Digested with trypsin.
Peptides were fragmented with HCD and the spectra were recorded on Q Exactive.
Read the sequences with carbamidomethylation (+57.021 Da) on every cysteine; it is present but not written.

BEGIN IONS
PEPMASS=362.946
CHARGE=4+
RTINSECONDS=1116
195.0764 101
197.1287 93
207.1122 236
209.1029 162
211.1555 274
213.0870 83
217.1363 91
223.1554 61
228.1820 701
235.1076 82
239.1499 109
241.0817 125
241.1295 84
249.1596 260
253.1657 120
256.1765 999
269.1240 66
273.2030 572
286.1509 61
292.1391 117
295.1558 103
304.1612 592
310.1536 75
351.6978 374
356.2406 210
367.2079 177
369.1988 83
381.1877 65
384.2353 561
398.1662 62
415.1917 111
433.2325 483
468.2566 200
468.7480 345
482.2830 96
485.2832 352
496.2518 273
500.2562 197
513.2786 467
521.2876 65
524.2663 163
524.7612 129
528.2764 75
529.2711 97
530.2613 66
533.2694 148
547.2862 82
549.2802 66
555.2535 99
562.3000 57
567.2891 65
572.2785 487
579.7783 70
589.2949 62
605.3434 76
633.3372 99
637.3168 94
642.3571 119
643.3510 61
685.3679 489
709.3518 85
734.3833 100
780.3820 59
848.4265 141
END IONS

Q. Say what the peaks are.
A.
| m/z | ion |
|---|---|
| 256.1765 | b2 |
| 228.1820 | a2 |
| 304.1612 | y2 |
| 384.2353 | b3 |
| 685.3679 | y5-NH3 |
| 572.2785 | y4-NH3 |
| 433.2325 | y6^2 |
| 513.2786 | b4 |
| 351.6978 | y5^2 |
| 485.2832 | a4 |
| 468.7480 | y7^2 |
| 496.2518 | b4-NH3 |
| 207.1122 | internal-AY-CO |
| 356.2406 | a3 |
| 367.2079 | b3-NH3 |
| 524.2663 | y8-H2O^2 |
| 533.2694 | y8^2 |
| 848.4265 | y6-NH3 |
| 524.7612 | y8-NH3^2 |
| 415.1917 | y3-H2O |
| 239.1499 | b2-NH3 |
| 295.1558 | y4^2 |
| 235.1076 | internal-AY |
| 528.2764 | internal-IREE |
| 567.2891 | b5-NH3 |
| 286.1509 | y2-H2O |
| 562.3000 | internal-YIRE |

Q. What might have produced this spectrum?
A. RVQEAYIREER
Assignment confidence: 99%

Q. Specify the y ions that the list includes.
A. y2, y4, y5, y6, y7 and y8.

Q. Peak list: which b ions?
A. b2, b3 and b4.

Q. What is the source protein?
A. Cilia- and flagella-associated protein 45 (LMXM_10_1150, E9ANC5), residues 330 to 340.